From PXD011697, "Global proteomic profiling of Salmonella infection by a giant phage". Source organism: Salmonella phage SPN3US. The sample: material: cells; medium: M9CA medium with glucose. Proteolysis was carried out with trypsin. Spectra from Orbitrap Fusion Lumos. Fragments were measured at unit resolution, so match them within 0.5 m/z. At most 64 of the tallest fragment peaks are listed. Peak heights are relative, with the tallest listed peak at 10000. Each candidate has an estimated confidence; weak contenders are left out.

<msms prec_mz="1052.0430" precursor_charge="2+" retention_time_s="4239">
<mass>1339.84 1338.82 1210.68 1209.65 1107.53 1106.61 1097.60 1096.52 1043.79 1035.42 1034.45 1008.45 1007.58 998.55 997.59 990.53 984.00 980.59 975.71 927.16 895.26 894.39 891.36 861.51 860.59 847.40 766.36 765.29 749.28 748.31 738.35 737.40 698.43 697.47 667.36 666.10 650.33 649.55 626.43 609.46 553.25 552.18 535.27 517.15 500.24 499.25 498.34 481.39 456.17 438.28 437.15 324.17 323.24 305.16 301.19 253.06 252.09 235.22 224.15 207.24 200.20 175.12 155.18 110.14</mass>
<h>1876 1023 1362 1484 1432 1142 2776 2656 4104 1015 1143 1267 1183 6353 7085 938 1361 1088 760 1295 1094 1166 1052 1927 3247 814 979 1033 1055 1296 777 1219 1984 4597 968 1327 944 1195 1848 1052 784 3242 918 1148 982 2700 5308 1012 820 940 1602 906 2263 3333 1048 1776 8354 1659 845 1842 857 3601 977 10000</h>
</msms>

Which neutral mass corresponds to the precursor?
M = (m/z − 1.00728) × 2 = 2102.071 Da.

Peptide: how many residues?
Residue count: 18.

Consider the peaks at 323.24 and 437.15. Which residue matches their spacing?
The distance between the peaks is 113.91, which fits the residue mass of asparagine (N), 114.04.

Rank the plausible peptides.
1. HNANDNVELVHYAQPLLR - 99%

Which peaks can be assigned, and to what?
y1: 175.12
a2: 224.15
b2-NH3: 235.22
b2: 252.09
b3-H2O: 305.16
b3: 323.24
b4: 437.15
y4-NH3: 481.39
y4: 498.34
b5-NH3: 535.27
b5: 552.18
b5+i: 553.25
y5-NH3: 609.46
y5: 626.43
y6: 697.47
y6+i: 698.43
a7: 737.40
b7-NH3: 748.31
b7: 765.29
y7: 860.59
y7+i: 861.51
b8: 894.39
y8-NH3: 980.59
b9-NH3: 990.53
y8: 997.59
b9: 1007.58
y9: 1096.52
b10: 1106.61
y10: 1209.65
y10+i: 1210.68
y11: 1338.82